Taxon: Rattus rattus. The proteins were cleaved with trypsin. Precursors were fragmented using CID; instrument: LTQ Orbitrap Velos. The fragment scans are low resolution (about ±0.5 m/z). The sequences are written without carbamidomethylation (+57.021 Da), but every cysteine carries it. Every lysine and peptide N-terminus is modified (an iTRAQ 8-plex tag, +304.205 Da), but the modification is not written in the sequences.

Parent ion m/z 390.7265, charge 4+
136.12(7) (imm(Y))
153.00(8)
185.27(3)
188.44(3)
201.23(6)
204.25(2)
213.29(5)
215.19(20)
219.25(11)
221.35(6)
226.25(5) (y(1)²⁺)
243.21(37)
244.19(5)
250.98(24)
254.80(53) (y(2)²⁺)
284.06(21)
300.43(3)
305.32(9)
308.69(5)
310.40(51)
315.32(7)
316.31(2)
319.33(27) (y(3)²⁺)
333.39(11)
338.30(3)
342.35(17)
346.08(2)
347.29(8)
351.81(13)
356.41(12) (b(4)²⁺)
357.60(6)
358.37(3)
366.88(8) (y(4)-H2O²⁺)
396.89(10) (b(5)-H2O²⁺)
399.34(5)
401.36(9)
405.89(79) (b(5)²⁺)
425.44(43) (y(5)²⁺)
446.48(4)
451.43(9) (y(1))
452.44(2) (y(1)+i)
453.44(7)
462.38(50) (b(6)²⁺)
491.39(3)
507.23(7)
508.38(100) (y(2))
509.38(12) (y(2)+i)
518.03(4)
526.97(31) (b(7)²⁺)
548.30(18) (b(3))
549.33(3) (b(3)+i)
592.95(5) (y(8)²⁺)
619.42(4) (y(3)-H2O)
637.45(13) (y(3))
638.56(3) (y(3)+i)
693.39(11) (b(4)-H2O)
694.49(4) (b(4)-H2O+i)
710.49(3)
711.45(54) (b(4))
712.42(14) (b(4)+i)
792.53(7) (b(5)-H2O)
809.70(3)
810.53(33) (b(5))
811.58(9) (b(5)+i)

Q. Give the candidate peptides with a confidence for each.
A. ADGYVLEGK - almost certain

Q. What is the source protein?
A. Small ribosomal subunit protein eS8 (Rps8, P62243, Rattus norvegicus), residues 185 to 193 (other genes whose proteins hold it: 2).

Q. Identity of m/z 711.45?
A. You are looking at b(4) at m/z 711.45, which corresponds to the first 4 residues (ADGY), charge 1+.